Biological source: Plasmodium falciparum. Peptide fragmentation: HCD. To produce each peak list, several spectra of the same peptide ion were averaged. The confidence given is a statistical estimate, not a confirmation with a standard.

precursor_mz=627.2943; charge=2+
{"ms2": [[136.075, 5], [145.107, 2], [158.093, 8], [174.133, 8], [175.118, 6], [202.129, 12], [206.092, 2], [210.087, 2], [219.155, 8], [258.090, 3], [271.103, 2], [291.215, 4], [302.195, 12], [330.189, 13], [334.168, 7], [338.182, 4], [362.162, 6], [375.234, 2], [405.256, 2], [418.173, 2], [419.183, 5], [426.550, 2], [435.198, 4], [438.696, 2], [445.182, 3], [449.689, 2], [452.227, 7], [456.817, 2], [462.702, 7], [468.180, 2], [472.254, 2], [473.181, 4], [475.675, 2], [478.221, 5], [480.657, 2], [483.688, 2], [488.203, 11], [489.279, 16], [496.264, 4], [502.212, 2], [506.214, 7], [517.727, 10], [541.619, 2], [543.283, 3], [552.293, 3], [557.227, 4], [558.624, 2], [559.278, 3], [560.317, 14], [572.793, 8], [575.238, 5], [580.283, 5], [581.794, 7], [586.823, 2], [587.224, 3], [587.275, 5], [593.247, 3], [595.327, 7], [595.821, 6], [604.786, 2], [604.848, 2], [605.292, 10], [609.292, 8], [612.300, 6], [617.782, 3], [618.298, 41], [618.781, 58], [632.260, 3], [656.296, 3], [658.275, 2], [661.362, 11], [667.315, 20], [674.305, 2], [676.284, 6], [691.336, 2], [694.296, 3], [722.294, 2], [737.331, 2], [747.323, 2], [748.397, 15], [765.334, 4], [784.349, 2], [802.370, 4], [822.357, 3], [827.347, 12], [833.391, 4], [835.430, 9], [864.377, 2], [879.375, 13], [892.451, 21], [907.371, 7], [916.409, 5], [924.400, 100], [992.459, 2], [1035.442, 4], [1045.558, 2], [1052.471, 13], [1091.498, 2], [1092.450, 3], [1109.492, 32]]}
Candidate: [+144.1021]-GQPC[+57.0215]SQNYR 0.99
PTMs: an iTRAQ 4-plex tag on the N-terminus and carbamidomethylation on C4 | Share of listed intensity explained: 54% | Bond coverage: 8 of 8 | Order not fixed by the main ion series: none
Peak identities: 175.118 (y1 +R) | 338.182 (y2 +Y) | 452.227 (y3 +N) | 580.283 (y4 +Q) | 667.315 (y5 +S) | 334.168 (y5^2+) | 827.347 (y6 +C[+57.0215]) | 924.400 (y7 +P) | 462.702 (y7^2+) | 1052.471 (y8 +Q) | 202.129 (b1 +[+144.1021]-G) | 330.189 (b2 +Q) | 587.275 (b4 +PC[+57.0215]) | 674.305 (b5 +S) | 802.370 (b6 +Q) | 916.409 (b7 +N) | 158.093 (y1-NH3) | 435.198 (y3-NH3) | 907.371 (y7-NH3) | 1035.442 (y8-NH3) | 517.727 (y8-H2O^2+) | 656.296 (b5-H2O) | 784.349 (b6-H2O) | 174.133 (a1) | 302.195 (a2) | 559.278 (a4) | 618.298 (prec-H2O^2+) | 618.781 (prec-NH3^2+) | 258.090 (int PC[+57.0215]) | 473.181 (int QPC[+57.0215]S) | 587.224 (int PC[+57.0215]SQN) | 136.075 (immonium Y) | 145.107 (cleaved tag)